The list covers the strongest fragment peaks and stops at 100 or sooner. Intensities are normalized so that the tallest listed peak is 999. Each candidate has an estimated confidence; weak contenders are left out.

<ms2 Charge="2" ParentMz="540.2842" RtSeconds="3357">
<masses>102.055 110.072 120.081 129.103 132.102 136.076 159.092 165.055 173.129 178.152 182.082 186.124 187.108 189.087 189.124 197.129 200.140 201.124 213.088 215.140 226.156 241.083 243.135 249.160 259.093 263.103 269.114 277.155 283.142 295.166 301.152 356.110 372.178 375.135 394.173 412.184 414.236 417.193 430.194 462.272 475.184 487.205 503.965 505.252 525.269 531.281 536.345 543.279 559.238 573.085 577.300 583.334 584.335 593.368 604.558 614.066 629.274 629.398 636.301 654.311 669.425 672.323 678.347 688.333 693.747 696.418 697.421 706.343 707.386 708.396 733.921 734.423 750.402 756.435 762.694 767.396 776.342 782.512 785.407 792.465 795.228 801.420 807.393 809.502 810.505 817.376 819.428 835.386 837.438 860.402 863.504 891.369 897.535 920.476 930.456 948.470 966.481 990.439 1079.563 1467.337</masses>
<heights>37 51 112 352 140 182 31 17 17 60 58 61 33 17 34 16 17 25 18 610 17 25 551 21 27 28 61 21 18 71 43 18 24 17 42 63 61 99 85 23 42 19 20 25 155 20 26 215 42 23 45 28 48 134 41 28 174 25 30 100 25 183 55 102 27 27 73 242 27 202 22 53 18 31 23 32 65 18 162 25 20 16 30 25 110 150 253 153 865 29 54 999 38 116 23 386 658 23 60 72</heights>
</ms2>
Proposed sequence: IEEDGKLYL
Probability correct: 60%
Runners-up: LEEDGKLYL 35%
Assigned peaks, assuming the first: 102.055 Imm-E | 132.102 y1 | 136.076 Imm-Y | 186.124 int(GK) | 215.140 a2 | 241.083 int(EE-H2O) | 243.135 b2 | 259.093 int(EE) | 277.155 y2-H2O | 295.166 y2 | 301.152 int(DGK) | 372.178 b3 | 414.236 int(DGKL) | 430.194 int(EDGK) | 462.272 int(GKLY) | 487.205 b4 | 531.281 parent-H2O++ | 536.345 y4 | 593.368 y5 | 654.311 b6-H2O | 672.323 b6 | 708.396 y6 | 767.396 b7-H2O | 785.407 b7 | 819.428 y7-H2O | 837.438 y7 | 920.476 a8 | 930.456 b8-H2O | 948.470 b8 | 966.481 y8 | 1079.563 parent

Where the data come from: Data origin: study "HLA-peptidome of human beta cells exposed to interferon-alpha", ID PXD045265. organism=Homo sapiens. Immunopeptidomics of the human ECN90 beta-cell line, resting or exposed to interferon-alpha, to see how the cytokine changes the HLA class I peptide repertoire. Only interferon-alpha-treated runs are present in this subset, with biological replicates split into odd and even HPLC fractions. HLA-I immunoprecipitation with W6/32 antibody, peptides eluted in 10% acetic acid, fractionated by RP-HPLC (odd/even pools), analysed on Ultimate 3000 RSLCnano with Fusion Lumos, C18 column, DDA, label-free. Conditions of this sample: strain: ECN90 beta-cell line; material: pancreatic beta cells; treatment: interferon-alpha; fraction: even HPLC fractions pool. The spectra come from peptides that were not subjected to protease digestion.